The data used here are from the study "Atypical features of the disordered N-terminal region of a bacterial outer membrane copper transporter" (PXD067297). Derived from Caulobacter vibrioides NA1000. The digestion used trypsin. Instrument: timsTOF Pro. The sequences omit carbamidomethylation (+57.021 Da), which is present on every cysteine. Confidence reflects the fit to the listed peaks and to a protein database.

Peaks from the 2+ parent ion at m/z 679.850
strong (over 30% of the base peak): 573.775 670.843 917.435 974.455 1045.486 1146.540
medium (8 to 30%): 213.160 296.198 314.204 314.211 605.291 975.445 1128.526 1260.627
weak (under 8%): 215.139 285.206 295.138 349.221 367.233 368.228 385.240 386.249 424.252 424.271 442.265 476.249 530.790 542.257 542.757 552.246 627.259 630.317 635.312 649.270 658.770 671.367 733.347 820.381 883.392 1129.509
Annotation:
- 476.249: y4
- 605.291: y5 +E
- 733.347: y6 +Q
- 820.381: y7 +S
- 917.435: y8 +P
- 974.455: y9 +G
- 1045.486: y10 +A
- 1146.540: y11 +T
- 573.775: y11^2+
- 630.317: y12^2+ +L
- 213.160: b2 +VL
- 314.204: b3 +T
- 385.240: b4 +A
- 442.265: b5 +G
- 1128.526: y11-H2O
- 1129.509: y11-NH3
- 296.198: b3-H2O
- 367.233: b4-H2O
- 424.252: b5-H2O
- 670.843: precursor-H2O^2+
- 215.139: LT internal
Candidate: VLTAGPSQEETAR (prob. 99%)
Modifications: none
Molecular formula: C56H95N17O22
Explained intensity: 85%
Cleavages seen: 9 of 12
Source protein: tRNA dimethylallyltransferase (miaA, B8GXU1)
Location: 51-63
Organism: Caulobacter vibrioides
Order taken from the database: E10-R13